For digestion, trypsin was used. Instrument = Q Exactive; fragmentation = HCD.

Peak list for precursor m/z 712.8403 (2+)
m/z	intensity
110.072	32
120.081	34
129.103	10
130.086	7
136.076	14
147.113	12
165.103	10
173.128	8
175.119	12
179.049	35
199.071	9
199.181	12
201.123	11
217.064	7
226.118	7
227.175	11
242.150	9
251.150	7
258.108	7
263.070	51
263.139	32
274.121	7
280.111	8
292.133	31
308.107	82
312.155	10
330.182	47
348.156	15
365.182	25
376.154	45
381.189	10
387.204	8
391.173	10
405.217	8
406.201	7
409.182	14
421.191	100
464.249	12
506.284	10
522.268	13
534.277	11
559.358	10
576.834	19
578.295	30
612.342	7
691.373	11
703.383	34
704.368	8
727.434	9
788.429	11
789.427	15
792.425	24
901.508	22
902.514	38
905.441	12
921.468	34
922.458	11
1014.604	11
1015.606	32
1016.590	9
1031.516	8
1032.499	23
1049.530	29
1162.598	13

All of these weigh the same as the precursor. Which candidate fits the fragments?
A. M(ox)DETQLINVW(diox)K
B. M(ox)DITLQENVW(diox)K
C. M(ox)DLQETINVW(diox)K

Result: C, M(ox)DLQETINVW(diox)K. Matched b and y fragment ions: 7 for A, 8 for B and 11 for C.

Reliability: fairly confident, 90%
Peak labels:
b2	263.070
b3	376.154
y7	921.468
y4	578.295
y8	1049.530
y2	365.182
y6	792.425
y8-NH3	1032.499
a3	348.156
y9	1162.598
y3	464.249
y1	147.113
y5	691.373
y1-H2O	129.103
b3-CH4SO	312.155
b2-CH4SO	199.071
y8-H2O	1031.516
y1-NH3	130.086